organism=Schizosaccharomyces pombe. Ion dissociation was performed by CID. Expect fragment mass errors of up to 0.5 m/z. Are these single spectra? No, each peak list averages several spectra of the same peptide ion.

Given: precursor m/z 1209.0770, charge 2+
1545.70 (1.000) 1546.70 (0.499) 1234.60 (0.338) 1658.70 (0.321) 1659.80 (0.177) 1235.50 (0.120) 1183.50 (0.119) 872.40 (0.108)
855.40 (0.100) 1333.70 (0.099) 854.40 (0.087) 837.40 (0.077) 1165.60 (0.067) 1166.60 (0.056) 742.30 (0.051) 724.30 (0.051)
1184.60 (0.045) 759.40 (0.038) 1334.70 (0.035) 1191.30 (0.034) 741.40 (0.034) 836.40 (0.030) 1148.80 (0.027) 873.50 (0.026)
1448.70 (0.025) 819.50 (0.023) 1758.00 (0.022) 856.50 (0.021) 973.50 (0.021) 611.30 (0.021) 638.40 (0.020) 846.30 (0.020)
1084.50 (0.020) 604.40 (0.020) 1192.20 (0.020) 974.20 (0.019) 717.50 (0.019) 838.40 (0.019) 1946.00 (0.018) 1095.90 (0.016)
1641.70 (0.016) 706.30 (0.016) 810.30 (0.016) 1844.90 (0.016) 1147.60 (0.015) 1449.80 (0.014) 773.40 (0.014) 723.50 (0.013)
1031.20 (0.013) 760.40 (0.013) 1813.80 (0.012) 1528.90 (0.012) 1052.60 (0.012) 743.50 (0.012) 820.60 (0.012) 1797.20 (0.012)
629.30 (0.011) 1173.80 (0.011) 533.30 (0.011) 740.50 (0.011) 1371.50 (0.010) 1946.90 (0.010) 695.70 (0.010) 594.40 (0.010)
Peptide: LNEDTSVLPDVPYQEIANEDR
Est. probability: 99%
Modified residues: none
Elemental formula: C103H161N27O40
Calculated monoisotopic mass: 2416.1394 Da
Share of listed intensity explained: 82%
Backbone bonds with an ion: 8 of 20
Protein match: Serine O-succinyltransferase (cys2, Q10341)
Location: 393-413
Order not fixed by the main ion series: L1-D4, T5-S6, P12-Q14, E15-R21
Fragment ions: 846.30 y7 | 1234.60 y10 | 1333.70 y11 | 1448.70 y12 | 1545.70 y13 | 1658.70 y14 | 1758.00 y15 | 973.50 y17^2+ | 759.40 b7 | 872.40 b8 | 1084.50 b10 | 1183.50 b11 | 741.40 b7-H2O | 742.30 b7-NH3 | 854.40 b8-H2O | 855.40 b8-NH3 | 1165.60 b11-H2O | 760.40 b7 13C | 856.50 b8-NH3 13C | 873.50 b8 13C | 1184.60 b11 13C | 1235.50 y10 13C | 1334.70 y11 13C | 1449.80 y12 13C | 1546.70 y13 13C | 1659.80 y14 13C